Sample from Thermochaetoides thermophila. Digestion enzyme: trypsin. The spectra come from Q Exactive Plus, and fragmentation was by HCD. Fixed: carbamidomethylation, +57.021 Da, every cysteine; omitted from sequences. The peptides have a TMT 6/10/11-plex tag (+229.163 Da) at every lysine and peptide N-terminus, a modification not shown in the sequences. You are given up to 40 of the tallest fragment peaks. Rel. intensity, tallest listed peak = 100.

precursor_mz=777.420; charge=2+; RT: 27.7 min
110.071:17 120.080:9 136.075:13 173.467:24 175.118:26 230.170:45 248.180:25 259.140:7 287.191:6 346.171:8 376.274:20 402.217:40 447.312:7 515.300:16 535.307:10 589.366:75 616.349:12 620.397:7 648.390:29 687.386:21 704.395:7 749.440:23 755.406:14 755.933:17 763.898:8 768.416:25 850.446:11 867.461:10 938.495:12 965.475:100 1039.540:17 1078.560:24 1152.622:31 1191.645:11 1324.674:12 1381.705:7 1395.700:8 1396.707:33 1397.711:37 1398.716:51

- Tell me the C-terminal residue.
  Arginine (R)

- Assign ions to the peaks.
  b7 965.475 | y5 589.366 | cleaved tag 230.170 | b2 402.217 | y10 1152.622 | y1 175.118 | prec-H2O^2 768.416 | b8 1078.560 | b5 687.386 | y9 1039.540 | b3 515.300 | immonium Y 136.075 | y8 938.495 | b4 616.349 | b9 1191.645 | b6 850.446 | y7 867.461 | y3-NH3 346.171 | y6 704.395 | y2-NH3 259.140 | b1 287.191

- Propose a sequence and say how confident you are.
  GDLTAYDILSTR (0.99)